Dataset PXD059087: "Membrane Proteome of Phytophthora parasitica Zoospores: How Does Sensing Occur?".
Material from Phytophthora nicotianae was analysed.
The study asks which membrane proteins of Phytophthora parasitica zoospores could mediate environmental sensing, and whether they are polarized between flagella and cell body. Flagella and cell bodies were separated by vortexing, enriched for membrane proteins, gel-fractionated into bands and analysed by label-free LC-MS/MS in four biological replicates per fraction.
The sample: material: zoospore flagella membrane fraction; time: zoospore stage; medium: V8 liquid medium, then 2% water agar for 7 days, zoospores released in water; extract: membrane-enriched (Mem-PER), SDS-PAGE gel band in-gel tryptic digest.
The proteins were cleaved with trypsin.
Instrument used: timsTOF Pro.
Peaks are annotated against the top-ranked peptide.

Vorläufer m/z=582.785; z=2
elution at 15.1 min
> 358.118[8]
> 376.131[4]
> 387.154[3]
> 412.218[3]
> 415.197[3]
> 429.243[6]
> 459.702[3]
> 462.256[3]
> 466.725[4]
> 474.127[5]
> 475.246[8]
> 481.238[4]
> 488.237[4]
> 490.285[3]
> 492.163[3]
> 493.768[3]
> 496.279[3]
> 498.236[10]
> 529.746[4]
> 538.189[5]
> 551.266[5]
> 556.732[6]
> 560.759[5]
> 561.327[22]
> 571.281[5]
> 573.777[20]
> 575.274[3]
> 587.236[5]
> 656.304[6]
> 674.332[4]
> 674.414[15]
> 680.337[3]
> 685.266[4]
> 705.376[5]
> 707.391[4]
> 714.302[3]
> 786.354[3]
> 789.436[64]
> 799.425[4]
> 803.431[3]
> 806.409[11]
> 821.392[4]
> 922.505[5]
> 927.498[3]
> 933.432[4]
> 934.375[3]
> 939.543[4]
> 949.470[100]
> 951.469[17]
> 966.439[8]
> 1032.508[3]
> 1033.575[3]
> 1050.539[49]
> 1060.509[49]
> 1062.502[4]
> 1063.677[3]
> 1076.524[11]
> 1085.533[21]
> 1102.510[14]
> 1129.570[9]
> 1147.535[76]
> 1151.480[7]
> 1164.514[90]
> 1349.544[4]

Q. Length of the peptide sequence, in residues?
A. It has 10 residues.

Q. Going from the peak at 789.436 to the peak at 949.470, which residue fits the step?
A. The spacing of 160.034 matches cysteine (C) with carbamidomethylation, whose residue mass is 160.031.

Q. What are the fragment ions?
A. y4 at 490.29, y5 at 561.33, y6 at 674.41, y7 at 789.44, y8 at 949.47, y8++ at 475.25, b3 at 376.13, y8-NH3++ at 466.73, y9-H2O at 1032.51, b3-H2O at 358.12, b4-NH3 at 474.13, parent-H2O++ at 573.78

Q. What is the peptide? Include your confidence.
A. NTC(cam)DIATLEK [99%]

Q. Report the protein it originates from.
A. Lateral signaling target protein 2 (AM587_10003934, W2I6D7), residues 297 to 306.

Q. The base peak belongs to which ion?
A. m/z 949.470 is identified as y8, representing the last 8 residues (CDIATLEK), charge 1+.

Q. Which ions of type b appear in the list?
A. b3.